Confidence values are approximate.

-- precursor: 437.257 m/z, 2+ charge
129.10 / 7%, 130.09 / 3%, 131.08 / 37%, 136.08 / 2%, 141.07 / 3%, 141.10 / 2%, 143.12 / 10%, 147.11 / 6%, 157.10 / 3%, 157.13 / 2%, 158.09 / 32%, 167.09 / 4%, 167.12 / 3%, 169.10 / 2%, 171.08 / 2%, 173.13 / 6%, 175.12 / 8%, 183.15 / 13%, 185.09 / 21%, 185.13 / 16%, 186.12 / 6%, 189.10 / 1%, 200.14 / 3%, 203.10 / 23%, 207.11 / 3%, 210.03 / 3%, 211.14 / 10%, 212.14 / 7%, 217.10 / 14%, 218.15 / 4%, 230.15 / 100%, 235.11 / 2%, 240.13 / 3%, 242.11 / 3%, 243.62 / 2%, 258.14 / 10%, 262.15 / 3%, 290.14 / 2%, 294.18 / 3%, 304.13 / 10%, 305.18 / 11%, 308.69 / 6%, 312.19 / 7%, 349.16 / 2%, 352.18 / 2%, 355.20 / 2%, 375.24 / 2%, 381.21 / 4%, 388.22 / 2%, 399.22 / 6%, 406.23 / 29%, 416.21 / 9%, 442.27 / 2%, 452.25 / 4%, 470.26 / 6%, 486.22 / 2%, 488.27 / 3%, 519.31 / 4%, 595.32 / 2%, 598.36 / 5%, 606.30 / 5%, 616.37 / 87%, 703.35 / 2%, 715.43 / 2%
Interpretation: not identified

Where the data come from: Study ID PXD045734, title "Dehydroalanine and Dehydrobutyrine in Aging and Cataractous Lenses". Sample species: Homo sapiens. Sample conditions: material: lens fiber cells; extract: urea-insoluble fraction; lens region: outer nucleus. Proteins were digested with trypsin. Instrument: Q Exactive, HCD.